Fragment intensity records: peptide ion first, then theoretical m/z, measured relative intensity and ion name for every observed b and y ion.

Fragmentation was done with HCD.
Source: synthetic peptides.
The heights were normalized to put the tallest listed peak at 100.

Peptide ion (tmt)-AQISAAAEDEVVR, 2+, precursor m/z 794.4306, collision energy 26
Mz 175.119 Int 46 [y1]
Mz 274.187 Int 7 [y2]
Mz 373.256 Int 30 [y3]
Mz 502.298 Int 100 [y4]
Mz 542.350 Int 32 [b3]
Mz 617.325 Int 27 [y5]
Mz 629.382 Int 17 [b4]
Mz 700.419 Int 27 [b5]
Mz 771.456 Int 23 [b6]
Mz 842.493 Int 9 [b7]
Mz 888.442 Int 17 [y8]
Mz 959.479 Int 10 [y9]
Mz 971.536 Int 15 [b8]
Mz 1046.511 Int 23 [y10]
Mz 1086.563 Int 52 [b9]
Mz 1215.605 Int 12 [b10]

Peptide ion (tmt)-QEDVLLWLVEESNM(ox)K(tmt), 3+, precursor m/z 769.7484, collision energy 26
Mz 376.276 Int 33 [y1]
Mz 637.354 Int 17 [y3]
Mz 724.386 Int 50 [y4]
Mz 814.451 Int 33 [b5]
Mz 853.429 Int 33 [y5]
Mz 927.535 Int 100 [b6]
Mz 982.471 Int 50 [y6]
Mz 1081.540 Int 17 [y7]
Mz 1113.614 Int 33 [b7]

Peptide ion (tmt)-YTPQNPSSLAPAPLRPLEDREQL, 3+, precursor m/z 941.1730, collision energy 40
Mz 132.102 Int 2 [y1]
Mz 260.160 Int 2 [y2]
Mz 393.234 Int 98 [b1]
Mz 494.281 Int 100 [b2]
Mz 500.259 Int 4 [y8++]
Mz 545.304 Int 61 [y4]
Mz 578.309 Int 2 [y9++]
Mz 660.331 Int 28 [y5]
Mz 683.378 Int 4 [y11++]
Mz 719.393 Int 42 [b4]
Mz 767.423 Int 13 [y13++]
Mz 802.941 Int 8 [y14++]
Mz 833.435 Int 60 [b5]
Mz 859.483 Int 3 [y15++]
Mz 902.458 Int 2 [y7]
Mz 902.999 Int 6 [y16++]
Mz 946.515 Int 3 [y17++]
Mz 960.531 Int 2 [b16++]
Mz 995.042 Int 18 [y18++]
Mz 999.511 Int 31 [y8]
Mz 1017.520 Int 3 [b7]
Mz 1052.063 Int 8 [y19++]
Mz 1081.594 Int 2 [b18++]
Mz 1104.552 Int 9 [b8]
Mz 1116.093 Int 2 [y20++]
Mz 1164.619 Int 17 [y21++]
Mz 1215.143 Int 3 [y22++]
Mz 1217.636 Int 7 [b9]
Mz 1288.673 Int 6 [b10]

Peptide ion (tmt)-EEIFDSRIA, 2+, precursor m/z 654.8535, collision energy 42
Mz 203.139 Int 8 [y2]
Mz 359.213 Int 17 [b1]
Mz 446.272 Int 100 [y4]
Mz 488.255 Int 40 [b2]
Mz 553.788 Int 8 [b7++]
Mz 561.299 Int 3 [y5]
Mz 601.339 Int 28 [b3]
Mz 708.367 Int 3 [y6]
Mz 748.408 Int 12 [b4]
Mz 821.452 Int 6 [y7]
Mz 863.435 Int 36 [b5]
Mz 950.467 Int 10 [b6]

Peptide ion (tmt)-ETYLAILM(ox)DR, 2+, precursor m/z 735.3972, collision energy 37
Mz 175.119 Int 100 [y1]
Mz 290.146 Int 10 [y2]
Mz 359.213 Int 27 [b1]
Mz 460.260 Int 17 [b2]
Mz 550.265 Int 1 [y4]
Mz 623.324 Int 28 [b3]
Mz 663.349 Int 1 [y5]
Mz 734.387 Int 3 [y6]
Mz 736.408 Int 36 [b4]
Mz 807.445 Int 87 [b5]
Mz 847.471 Int 2 [y7]
Mz 920.529 Int 46 [b6]
Mz 1010.534 Int 1 [y8]
Mz 1033.613 Int 14 [b7]
Mz 1111.582 Int 2 [y9]
Mz 1295.675 Int 5 [b9]

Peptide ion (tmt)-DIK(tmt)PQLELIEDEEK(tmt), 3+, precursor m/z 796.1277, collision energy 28
Mz 634.361 Int 25 [y3]
Mz 641.892 Int 75 [b7++]
Mz 698.434 Int 100 [b8++]
Mz 749.388 Int 25 [y4]
Mz 754.976 Int 75 [b9++]
Mz 819.498 Int 50 [b10++]
Mz 877.011 Int 50 [b11++]
Mz 878.430 Int 50 [y5]

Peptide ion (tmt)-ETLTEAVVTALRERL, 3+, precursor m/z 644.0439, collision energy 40
Mz 288.203 Int 16 [y2]
Mz 359.213 Int 21 [b1]
Mz 417.246 Int 7 [y3]
Mz 460.260 Int 25 [b2]
Mz 479.296 Int 7 [y8++]
Mz 564.348 Int 12 [y10++]
Mz 573.347 Int 39 [y4]
Mz 628.870 Int 5 [y11++]
Mz 674.392 Int 39 [b4]
Mz 679.394 Int 12 [y12++]
Mz 757.443 Int 9 [b12++]
Mz 786.459 Int 19 [y14++]
Mz 803.435 Int 84 [b5]
Mz 821.964 Int 14 [b13++]
Mz 858.516 Int 12 [y7]
Mz 874.472 Int 100 [b6]
Mz 957.584 Int 11 [y8]
Mz 973.540 Int 35 [b7]
Mz 1072.609 Int 5 [b8]

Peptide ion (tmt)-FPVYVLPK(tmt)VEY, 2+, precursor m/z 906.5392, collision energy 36
Mz 377.239 Int 58 [b1]
Mz 474.291 Int 5 [b2]
Mz 573.360 Int 13 [b3]
Mz 701.947 Int 12 [b8++]
Mz 736.423 Int 22 [b4]
Mz 751.481 Int 7 [b9++]
Mz 767.450 Int 3 [y4]
Mz 816.002 Int 8 [b10++]
Mz 835.492 Int 26 [b5]
Mz 864.503 Int 100 [y5]
Mz 948.576 Int 23 [b6]
Mz 977.587 Int 28 [y6]
Mz 1076.655 Int 11 [y7]
Mz 1239.719 Int 11 [y8]
Mz 1338.787 Int 2 [y9]
Mz 1435.840 Int 24 [y10]

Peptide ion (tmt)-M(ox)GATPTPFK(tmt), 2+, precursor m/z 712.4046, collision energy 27
Mz 376.276 Int 43 [y1]
Mz 377.206 Int 43 [b1]
Mz 434.227 Int 9 [b2]
Mz 505.264 Int 33 [b3]
Mz 523.344 Int 3 [y2]
Mz 606.312 Int 88 [b4]
Mz 620.397 Int 77 [y3]
Mz 721.445 Int 6 [y4]
Mz 804.412 Int 29 [b6]
Mz 818.497 Int 100 [y5]
Mz 919.545 Int 25 [y6]
Mz 990.582 Int 4 [y7]
Mz 1047.604 Int 26 [y8]
Mz 1048.533 Int 12 [b8]

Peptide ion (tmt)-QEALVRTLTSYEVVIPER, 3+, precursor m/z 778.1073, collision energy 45
Mz 175.119 Int 100 [y1]
Mz 358.229 Int 21 [b1]
Mz 401.214 Int 43 [y3]
Mz 463.785 Int 7 [b6++]
Mz 487.271 Int 29 [b2]
Mz 514.298 Int 15 [y4]
Mz 558.308 Int 42 [b3]
Mz 613.367 Int 13 [y5]
Mz 621.374 Int 4 [b9++]
Mz 664.890 Int 14 [b10++]
Mz 671.393 Int 54 [b4]
Mz 712.435 Int 16 [y6]
Mz 746.422 Int 17 [b11++]
Mz 770.461 Int 20 [b5]
Mz 810.943 Int 54 [b12++]
Mz 841.478 Int 9 [y7]
Mz 860.478 Int 11 [b13++]
Mz 910.012 Int 2 [b14++]
Mz 923.525 Int 4 [y16++]
Mz 966.554 Int 4 [b15++]
Mz 1004.541 Int 8 [y8]
Mz 1027.610 Int 5 [b7]
Mz 1091.573 Int 10 [y9]
Mz 1140.694 Int 2 [b8]
Mz 1192.621 Int 11 [y10]
Mz 1305.705 Int 6 [y11]
Mz 1406.753 Int 5 [y12]
Mz 1620.879 Int 4 [b12]

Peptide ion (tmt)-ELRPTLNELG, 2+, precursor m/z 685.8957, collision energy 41
Mz 189.123 Int 17 [y2]
Mz 318.166 Int 3 [y3]
Mz 359.213 Int 45 [b1]
Mz 413.753 Int 8 [b5++]
Mz 470.295 Int 9 [b6++]
Mz 472.297 Int 37 [b2]
Mz 527.316 Int 67 [b7++]
Mz 591.838 Int 100 [b8++]
Mz 628.398 Int 16 [b3]
Mz 648.380 Int 11 [b9++]
Mz 743.393 Int 13 [y7]
Mz 826.498 Int 7 [b5]
Mz 899.495 Int 11 [y8]
Mz 939.582 Int 7 [b6]
Mz 1012.579 Int 84 [y9]
Mz 1053.625 Int 23 [b7]
Mz 1182.668 Int 23 [b8]

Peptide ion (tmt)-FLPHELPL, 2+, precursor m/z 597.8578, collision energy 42
Mz 229.155 Int 43 [y2]
Mz 342.239 Int 1 [y3]
Mz 362.721 Int 24 [b4++]
Mz 377.239 Int 27 [b1]
Mz 427.242 Int 12 [b5++]
Mz 483.784 Int 1 [b6++]
Mz 490.323 Int 100 [b2]
Mz 587.375 Int 15 [b3]
Mz 724.434 Int 7 [b4]
Mz 853.477 Int 4 [b5]

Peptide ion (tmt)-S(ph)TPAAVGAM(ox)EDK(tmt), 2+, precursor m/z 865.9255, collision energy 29
Mz 376.276 Int 100 [y1]
Mz 397.169 Int 56 [b1]
Mz 491.303 Int 17 [y2]
Mz 498.216 Int 21 [b2]
Mz 595.269 Int 2 [b3]
Mz 617.321 Int 4 [y10++]
Mz 620.345 Int 9 [y3]
Mz 666.306 Int 11 [b4]
Mz 737.343 Int 22 [b5]
Mz 767.381 Int 6 [y4]
Mz 836.412 Int 28 [b6]
Mz 838.418 Int 7 [y5]
Mz 893.433 Int 4 [b7]
Mz 895.439 Int 33 [y6]
Mz 964.470 Int 4 [b8]
Mz 994.508 Int 11 [y7]
Mz 1065.545 Int 4 [y8]
Mz 1136.582 Int 2 [y9]
Mz 1233.635 Int 24 [y10]
Mz 1240.548 Int 2 [b10]
Mz 1334.682 Int 8 [y11]
Mz 1355.575 Int 5 [b11]